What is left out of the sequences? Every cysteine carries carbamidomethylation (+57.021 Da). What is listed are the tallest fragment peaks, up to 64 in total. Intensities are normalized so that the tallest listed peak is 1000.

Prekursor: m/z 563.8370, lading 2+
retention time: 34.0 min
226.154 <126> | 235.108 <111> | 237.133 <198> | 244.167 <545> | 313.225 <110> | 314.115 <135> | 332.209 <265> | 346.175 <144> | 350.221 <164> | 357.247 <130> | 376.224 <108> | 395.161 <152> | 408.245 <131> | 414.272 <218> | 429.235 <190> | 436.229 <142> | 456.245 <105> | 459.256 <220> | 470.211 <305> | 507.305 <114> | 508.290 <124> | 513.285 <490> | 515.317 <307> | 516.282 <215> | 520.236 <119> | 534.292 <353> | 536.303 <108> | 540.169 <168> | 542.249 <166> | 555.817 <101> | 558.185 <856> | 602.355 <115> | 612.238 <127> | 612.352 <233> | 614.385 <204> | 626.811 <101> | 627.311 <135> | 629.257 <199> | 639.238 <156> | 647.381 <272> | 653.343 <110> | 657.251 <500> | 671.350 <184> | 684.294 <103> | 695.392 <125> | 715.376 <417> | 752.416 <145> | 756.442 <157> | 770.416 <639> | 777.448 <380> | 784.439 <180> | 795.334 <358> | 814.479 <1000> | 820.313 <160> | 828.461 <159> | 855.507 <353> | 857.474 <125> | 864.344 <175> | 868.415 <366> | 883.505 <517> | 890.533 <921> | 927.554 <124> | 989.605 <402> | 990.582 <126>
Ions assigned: 244.167 y2+ +PK, 357.247 y3+ +L, 414.272 y4+ +G, 515.317 y5+ +T, 890.533 y8+ +VYI, 989.605 y9+ +V, 237.133 b2+ +HV, 612.352 b5+ +VYI, 770.416 b7+ +TG, 883.505 b8+ +L, 226.154 y2-H2O+, 695.392 b6-H2O+, 752.416 b7-H2O+, 855.507 a8+, 376.224 int(VYI)
Candidates:
  HVVYITGLPK 99%
Modifications: none
Theoretical neutral mass: 1125.6546 Da
Precursor mass error: +4.3 ppm
Share of listed intensity explained: 31%
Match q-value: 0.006

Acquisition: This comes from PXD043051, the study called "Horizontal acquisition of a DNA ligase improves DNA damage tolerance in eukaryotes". The sample material stems from Adineta vaga. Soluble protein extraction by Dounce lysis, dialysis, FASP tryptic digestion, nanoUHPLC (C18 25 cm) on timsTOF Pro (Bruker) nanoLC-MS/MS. The sample: material: whole animal soluble protein extract. Proteins were subjected to digestion with trypsin. The mass spectrometer used for acquisition was timsTOF Pro.